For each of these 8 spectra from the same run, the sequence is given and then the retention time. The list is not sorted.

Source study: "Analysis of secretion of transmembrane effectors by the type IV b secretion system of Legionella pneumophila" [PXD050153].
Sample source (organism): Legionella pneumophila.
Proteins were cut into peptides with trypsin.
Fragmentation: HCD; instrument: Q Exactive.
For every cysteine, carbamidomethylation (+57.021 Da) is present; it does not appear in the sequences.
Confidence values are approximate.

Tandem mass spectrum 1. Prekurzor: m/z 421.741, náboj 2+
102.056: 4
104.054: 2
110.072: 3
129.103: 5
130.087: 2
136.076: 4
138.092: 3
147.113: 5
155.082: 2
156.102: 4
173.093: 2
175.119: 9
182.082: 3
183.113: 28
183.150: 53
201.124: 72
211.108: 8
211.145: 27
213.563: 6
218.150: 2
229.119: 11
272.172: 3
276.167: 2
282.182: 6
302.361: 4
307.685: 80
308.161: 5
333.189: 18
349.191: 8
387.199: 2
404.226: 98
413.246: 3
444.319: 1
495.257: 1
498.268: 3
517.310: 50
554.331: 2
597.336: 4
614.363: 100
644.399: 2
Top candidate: EVPLAGTR
ID confidence: 99%
Fragment ions: a1 at 102.056; y1 at 175.119; internal-PL-CO at 183.150; a2 at 201.124; b2-H2O at 211.108; internal-PL at 211.145; b2 at 229.119; y2 at 276.167; internal-PLA at 282.182; y6²⁺ at 307.685; b3-H2O at 308.161; y3 at 333.189; y4-NH3 at 387.199; y4 at 404.226; y5 at 517.310; y6-NH3 at 597.336; y6 at 614.363
Eluted at 14.6 min

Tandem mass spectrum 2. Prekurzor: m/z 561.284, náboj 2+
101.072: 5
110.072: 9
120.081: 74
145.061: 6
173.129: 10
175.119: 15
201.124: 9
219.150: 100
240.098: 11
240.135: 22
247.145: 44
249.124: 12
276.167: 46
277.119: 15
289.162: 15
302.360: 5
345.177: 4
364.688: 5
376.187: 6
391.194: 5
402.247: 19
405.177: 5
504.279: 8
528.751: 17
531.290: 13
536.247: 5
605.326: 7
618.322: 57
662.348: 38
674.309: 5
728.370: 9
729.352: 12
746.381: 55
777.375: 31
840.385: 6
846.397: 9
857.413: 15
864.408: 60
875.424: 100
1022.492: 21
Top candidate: VFEQSEINR
ID confidence: 99%
Fragment ions: imm. Q at 101.072; imm. F at 120.081; y1 at 175.119; a2 at 219.150; b2 at 247.145; internal-FE-CO at 249.124; internal-FE at 277.119; y2 at 289.162; y6-H2O²⁺ at 364.688; b3 at 376.187; y3 at 402.247; internal-FEQ at 405.177; y4 at 531.290; y5 at 618.322; y6-H2O at 728.370; y6-NH3 at 729.352; y6 at 746.381; y7-H2O at 857.413; y7 at 875.424; y8 at 1022.492
Eluted at 15.7 min

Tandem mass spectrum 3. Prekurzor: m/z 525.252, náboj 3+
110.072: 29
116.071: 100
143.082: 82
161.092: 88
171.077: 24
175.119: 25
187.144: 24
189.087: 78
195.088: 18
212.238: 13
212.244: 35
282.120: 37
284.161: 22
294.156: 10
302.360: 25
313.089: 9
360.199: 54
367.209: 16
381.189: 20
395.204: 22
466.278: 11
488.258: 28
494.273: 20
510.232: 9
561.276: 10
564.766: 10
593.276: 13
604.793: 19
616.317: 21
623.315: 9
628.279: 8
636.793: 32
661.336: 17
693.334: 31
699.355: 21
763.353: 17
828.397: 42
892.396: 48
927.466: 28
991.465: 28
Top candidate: STLSGHVEM[Oxidation]QQGQR
ID confidence: 99%
Fragment ions: imm. H at 110.072; a2 at 161.092; b2-H2O at 171.077; y1 at 175.119; b2 at 189.087; internal-GH at 195.088; internal-SGH at 282.120; b3-H2O at 284.161; internal-GHV at 294.156; y3 at 360.199; internal-SGHV at 381.189; internal-LSGH at 395.204; y4 at 488.258; y10-CH4SO²⁺ at 561.276; y9²⁺ at 564.766; y10²⁺ at 593.276; y11-CH4SO²⁺ at 604.793; y5 at 616.317; y11-NH3²⁺ at 628.279; y11²⁺ at 636.793; y12-CH4SO²⁺ at 661.336; y12²⁺ at 693.334; y6-CH4SO at 699.355; y6 at 763.353; y7-CH4SO at 828.397; y7 at 892.396; y8-CH4SO at 927.466; y8 at 991.465
Eluted at 9.3 min

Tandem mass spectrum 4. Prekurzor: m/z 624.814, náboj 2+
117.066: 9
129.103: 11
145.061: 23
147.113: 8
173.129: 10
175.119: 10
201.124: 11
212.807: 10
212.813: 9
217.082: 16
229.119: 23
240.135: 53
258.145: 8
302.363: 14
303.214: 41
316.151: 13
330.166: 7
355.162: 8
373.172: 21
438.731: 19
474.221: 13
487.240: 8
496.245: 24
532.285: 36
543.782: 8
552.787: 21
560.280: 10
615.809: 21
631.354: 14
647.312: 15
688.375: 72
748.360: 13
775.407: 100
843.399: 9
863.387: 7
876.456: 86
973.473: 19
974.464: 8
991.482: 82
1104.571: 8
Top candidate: GSLDTSGVNDRK
ID confidence: 99%
Fragment ions: a2 at 117.066; y1-H2O at 129.103; b2 at 145.061; y1 at 147.113; internal-SL-CO at 173.129; internal-SL at 201.124; internal-DT at 217.082; internal-LD at 229.119; b3-H2O at 240.135; b3 at 258.145; y2 at 303.214; internal-SLD at 316.151; internal-LDT at 330.166; b4-H2O at 355.162; b4 at 373.172; y8²⁺ at 438.731; b5 at 474.221; y9-H2O²⁺ at 487.240; y9²⁺ at 496.245; y4 at 532.285; y10-H2O²⁺ at 543.782; y10²⁺ at 552.787; precursor-H2O²⁺ at 615.809; y5 at 631.354; y6 at 688.375; y7 at 775.407; y8 at 876.456; y9-H2O at 973.473; y9-NH3 at 974.464; y9 at 991.482; y10 at 1104.571
Eluted at 9.4 min

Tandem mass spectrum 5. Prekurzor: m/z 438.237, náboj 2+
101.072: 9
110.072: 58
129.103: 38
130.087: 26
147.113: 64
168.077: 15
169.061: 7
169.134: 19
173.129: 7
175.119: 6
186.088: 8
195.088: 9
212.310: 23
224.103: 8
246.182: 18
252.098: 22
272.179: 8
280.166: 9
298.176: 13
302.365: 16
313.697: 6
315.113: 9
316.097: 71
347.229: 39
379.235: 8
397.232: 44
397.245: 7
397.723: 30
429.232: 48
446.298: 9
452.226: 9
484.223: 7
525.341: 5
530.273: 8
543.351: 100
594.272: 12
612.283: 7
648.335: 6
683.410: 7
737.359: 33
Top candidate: QGM[Oxidation]PVTVK
ID confidence: 99%
Fragment ions: a1 at 101.072; y1-H2O at 129.103; y1-NH3 at 130.087; y1 at 147.113; b2-H2O at 168.077; b2-NH3 at 169.061; b2 at 186.088; y2 at 246.182; y5²⁺ at 272.179; internal-PVT-H2O at 280.166; internal-PVT at 298.176; b3-H2O at 315.113; b3-NH3 at 316.097; y3 at 347.229; internal-PVTV at 397.245; precursor-H2O²⁺ at 429.232; y4 at 446.298; y5-H2O at 525.341; y5 at 543.351; b6-H2O at 612.283; y7-CH4SO at 683.410
Eluted at 9.7 min

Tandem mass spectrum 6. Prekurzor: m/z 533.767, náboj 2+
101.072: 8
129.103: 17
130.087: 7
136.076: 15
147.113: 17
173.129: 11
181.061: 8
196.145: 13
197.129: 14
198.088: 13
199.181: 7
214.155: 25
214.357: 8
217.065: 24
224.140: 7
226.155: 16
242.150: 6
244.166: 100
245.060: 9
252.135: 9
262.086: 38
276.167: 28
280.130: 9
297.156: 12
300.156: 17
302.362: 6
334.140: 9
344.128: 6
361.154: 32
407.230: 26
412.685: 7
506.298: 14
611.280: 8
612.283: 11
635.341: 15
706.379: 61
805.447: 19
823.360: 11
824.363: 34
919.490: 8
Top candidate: M[Oxidation]NVAEVYPK
ID confidence: 99%
Fragment ions: y1-H2O at 129.103; y1-NH3 at 130.087; imm. Y at 136.076; y1 at 147.113; b2-CH4SO at 198.088; y2-H2O at 226.155; y2 at 244.166; b2-NH3 at 245.060; b2 at 262.086; b3-CH4SO at 297.156; internal-VAE at 300.156; b3-NH3 at 344.128; b3 at 361.154; y3 at 407.230; y4 at 506.298; y5 at 635.341; y6 at 706.379; y7 at 805.447; b7 at 823.360; y8 at 919.490
Eluted at 15.8 min

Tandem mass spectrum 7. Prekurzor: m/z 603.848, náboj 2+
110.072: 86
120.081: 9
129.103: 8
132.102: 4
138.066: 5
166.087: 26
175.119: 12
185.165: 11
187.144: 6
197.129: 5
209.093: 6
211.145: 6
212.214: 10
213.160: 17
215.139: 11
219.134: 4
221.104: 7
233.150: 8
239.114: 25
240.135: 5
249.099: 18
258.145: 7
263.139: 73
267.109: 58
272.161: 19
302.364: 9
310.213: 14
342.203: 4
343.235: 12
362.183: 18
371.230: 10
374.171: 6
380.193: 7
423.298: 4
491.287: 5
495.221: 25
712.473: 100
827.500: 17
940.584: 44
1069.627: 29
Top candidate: HELDPTLLLR
ID confidence: 99%
Fragment ions: imm. H at 110.072; y1 at 175.119; internal-TL-CO at 187.144; internal-TL-H2O at 197.129; internal-TL at 215.139; a2 at 239.114; b2-H2O at 249.099; b2 at 267.109; b3-H2O at 362.183; b3 at 380.193; b4 at 495.221; y6 at 712.473; y7 at 827.500; y8 at 940.584; y9 at 1069.627
Eluted at 33.2 min

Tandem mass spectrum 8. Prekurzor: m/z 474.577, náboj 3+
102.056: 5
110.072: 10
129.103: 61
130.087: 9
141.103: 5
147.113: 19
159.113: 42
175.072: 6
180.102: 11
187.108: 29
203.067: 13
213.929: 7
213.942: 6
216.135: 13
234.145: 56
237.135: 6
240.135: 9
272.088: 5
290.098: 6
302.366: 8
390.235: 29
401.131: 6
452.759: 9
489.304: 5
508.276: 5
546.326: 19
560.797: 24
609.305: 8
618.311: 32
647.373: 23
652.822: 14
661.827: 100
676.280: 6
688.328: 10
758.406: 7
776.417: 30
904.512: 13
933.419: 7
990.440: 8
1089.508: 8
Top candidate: VSDSEKETGVGVSK
ID confidence: 99%
Fragment ions: imm. E at 102.056; y1-H2O at 129.103; y1-NH3 at 130.087; y1 at 147.113; a2 at 159.113; internal-SD-CO at 175.072; b2 at 187.108; internal-SD at 203.067; y2-H2O at 216.135; y2 at 234.145; internal-SDS-H2O at 272.088; internal-SDS at 290.098; y4 at 390.235; y9²⁺ at 452.759; y5 at 489.304; y10-H2O²⁺ at 508.276; y6 at 546.326; y11²⁺ at 560.797; y12-H2O²⁺ at 609.305; y12²⁺ at 618.311; y7 at 647.373; y13-H2O²⁺ at 652.822; y13²⁺ at 661.827; y8-H2O at 758.406; y8 at 776.417; y9 at 904.512; b9 at 933.419; b11 at 1089.508
Eluted at 8.9 min